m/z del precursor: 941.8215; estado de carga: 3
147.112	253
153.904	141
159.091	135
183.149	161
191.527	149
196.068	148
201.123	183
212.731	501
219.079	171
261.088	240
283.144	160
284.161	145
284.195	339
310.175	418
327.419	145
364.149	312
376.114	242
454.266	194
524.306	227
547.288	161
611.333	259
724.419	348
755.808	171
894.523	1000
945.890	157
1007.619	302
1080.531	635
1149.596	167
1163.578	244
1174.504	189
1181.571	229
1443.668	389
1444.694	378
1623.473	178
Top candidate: GVLGTEAHSEVTFDMEILGIISTIYK
How sure: 0.90
Precursor mass error: +0.5 ppm
Intensity explained: 62%
Cleavages seen: 10 of 25
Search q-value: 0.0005
Protein's organism: Homo sapiens
Precursor neutral mass: 2822.443 Da
Residues whose order the peaks leave open: G1-V11, F13-D14, M15-I17, G19-I20, T23-I24
Fragment matches:
ion	m/z
y8	894.52
b11	1080.53
y2	310.18
b14	1443.67
y6	724.42
internal ILG	284.20
internal TFD	364.15
y9	1007.62
y5	611.33
y1	147.11
b12-H2O	1163.58
internal DME	376.11
internal ME	261.09
b12	1181.57
y4	524.31
internal VT	201.12

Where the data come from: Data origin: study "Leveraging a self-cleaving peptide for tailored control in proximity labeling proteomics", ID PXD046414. Material from Homo sapiens was analysed. Digest: trypsin. MS instrument: Q Exactive HF. Fragment peaks have been charge-reduced to 1+ wherever their charge could be determined.